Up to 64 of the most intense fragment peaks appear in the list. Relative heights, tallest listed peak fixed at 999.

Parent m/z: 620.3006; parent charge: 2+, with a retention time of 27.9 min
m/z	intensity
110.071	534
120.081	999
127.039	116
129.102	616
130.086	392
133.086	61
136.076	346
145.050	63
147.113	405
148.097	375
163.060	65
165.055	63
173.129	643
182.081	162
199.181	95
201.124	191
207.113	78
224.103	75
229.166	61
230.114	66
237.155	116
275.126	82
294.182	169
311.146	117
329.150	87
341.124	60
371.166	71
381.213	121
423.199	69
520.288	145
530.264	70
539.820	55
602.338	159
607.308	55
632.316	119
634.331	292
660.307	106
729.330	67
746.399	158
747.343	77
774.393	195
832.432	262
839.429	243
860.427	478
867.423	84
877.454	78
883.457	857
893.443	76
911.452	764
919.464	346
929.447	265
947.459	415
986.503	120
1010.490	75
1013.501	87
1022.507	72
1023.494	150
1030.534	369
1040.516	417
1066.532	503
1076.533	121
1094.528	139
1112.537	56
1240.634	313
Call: TQKRMEHFY
Assignment confidence: secure, 98%
Close rivals: none
Formula: C55H82N16O15S; Mass error: +0.0 ppm; Explained intensity: 34%; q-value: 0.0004; Protein match: E3 ubiquitin-protein ligase RNF213 (RNF213, Q63HN8); Position in protein: 1692-1700; Taxon: Homo sapiens; Precursor neutral mass: 1238.587 Da
Peak annotations:
110.071,imm. H
120.081,imm. F
136.076,imm. Y
182.081,y1
230.114,b2
329.150,y2
746.399,a6
774.393,b6
883.457,a7
893.443,b7-H2O
911.452,b7
1010.490,y7
1040.516,b8-H2O
Looks chimeric with: TVYRNPESFK (2+, m/z 620.82): y1 147.113, b2 201.124, y2 294.182, y3 381.213, b4 520.288, y5 607.308, b5 634.331, b7 860.427, y7 877.454, b8 947.459, b9 1094.528

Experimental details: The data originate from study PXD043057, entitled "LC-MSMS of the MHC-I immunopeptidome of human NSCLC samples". The sample analysed here came from Homo sapiens. Sample details: material: lung tumor tissue; clinical group: non-small cell lung carcinoma; extract: MHC class I immunoprecipitation (W6/32), eluted peptides. The experiment did not involve protease digestion of the sample. Measurements were performed with orbitrap as the instrument.